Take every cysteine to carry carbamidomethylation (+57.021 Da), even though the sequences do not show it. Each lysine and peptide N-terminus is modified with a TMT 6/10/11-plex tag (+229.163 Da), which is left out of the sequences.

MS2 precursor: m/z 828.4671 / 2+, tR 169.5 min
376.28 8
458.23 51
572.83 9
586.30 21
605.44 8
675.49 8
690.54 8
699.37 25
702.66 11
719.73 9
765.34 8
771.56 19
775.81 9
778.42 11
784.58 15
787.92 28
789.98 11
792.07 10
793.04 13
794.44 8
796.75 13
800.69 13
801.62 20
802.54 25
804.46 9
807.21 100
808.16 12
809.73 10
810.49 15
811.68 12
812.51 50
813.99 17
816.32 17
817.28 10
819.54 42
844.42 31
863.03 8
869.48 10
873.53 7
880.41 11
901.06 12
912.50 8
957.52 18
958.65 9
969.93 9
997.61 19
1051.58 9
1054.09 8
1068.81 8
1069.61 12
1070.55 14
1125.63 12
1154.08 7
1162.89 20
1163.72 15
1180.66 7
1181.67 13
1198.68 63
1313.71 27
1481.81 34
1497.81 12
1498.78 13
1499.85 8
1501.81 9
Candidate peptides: {"LDQLLGQQQLDR": 0.70, "LDQILGQQQLDR": 0.30}
Mass alone cannot separate the I and L versions.
Precursor neutral mass: 1654.920 Da
Peak identities (top candidate): 1198.68 y10, 458.23 b2, 812.51 b5, 819.54 precursor-18^2+, 1481.81 b11, 844.42 y7, 1313.71 y11, 699.37 b4, 586.30 b3, 997.61 b7, 957.52 y8, 784.58 a5, 1070.55 y9, 1181.67 y10-17, 1125.63 b8, 869.48 b6, 958.65 y8 iso1, 794.44 b5-18, 1180.66 y10-18

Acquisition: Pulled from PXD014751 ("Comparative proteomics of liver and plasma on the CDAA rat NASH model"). The biological material was derived from Rattus norvegicus. Recorded for this sample: strain: Han Wistar (RjHan:WI); time: 12 weeks on diet; diet: CDAA and CSAA animals mixed in one TMT plex. Peptides were generated by digestion with trypsin. Note that the data were acquired on Orbitrap Fusion Lumos with CID fragmentation. Expect fragment mass errors of up to 0.5 m/z.